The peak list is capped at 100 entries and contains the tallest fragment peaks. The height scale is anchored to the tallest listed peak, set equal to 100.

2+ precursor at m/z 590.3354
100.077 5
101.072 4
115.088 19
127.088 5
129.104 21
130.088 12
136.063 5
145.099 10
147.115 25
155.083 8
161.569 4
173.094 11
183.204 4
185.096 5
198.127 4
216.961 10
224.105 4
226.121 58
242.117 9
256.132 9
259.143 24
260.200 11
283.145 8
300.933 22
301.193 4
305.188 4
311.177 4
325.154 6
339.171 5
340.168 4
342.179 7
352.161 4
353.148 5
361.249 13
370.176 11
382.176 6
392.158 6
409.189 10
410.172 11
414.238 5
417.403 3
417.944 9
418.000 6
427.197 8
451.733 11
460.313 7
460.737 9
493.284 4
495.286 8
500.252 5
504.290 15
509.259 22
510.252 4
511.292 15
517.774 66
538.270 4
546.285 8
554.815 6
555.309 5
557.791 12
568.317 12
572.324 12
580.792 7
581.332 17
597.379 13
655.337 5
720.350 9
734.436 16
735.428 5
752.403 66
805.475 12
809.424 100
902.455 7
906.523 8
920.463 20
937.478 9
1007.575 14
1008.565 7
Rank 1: ATTTAHHVTIK, 99%
Modifications: none
Molecular formula: C51H86N16O16
Mass error: +13.1 ppm
Share of listed intensity explained: 31%
What each peak is:
- y1+, 147.115
- y2+, 260.200
- y3+, 361.249
- y4+, 460.313
- y5+, 597.379
- y6+, 734.436
- y7+, 805.475
- y8+, 906.523
- y9+, 1007.575
- y9++, 504.290
- y10++, 554.815
- b2+, 173.094
- b7+, 720.350
- b9+, 920.463
- b9++, 460.737
- y1-H2O+, 129.104
- y1-NH3+, 130.088
- y9-H2O++, 495.286
- b2-H2O+, 155.083
- b3-H2O+, 256.132
- b6-H2O++, 283.145
- b9-H2O+, 902.455
- b9-H2O++, 451.733
- a2+, 145.099
- prec-H2O++, 581.332

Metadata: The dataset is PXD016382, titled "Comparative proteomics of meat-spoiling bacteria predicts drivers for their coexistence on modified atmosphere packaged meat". Conditions of this sample: material: bacterial cells; medium: meat simulation medium; time: exponential growth phase. Peptides were generated by digestion with trypsin. Mass spectrometer Q Exactive HF-X, fragmentation HCD.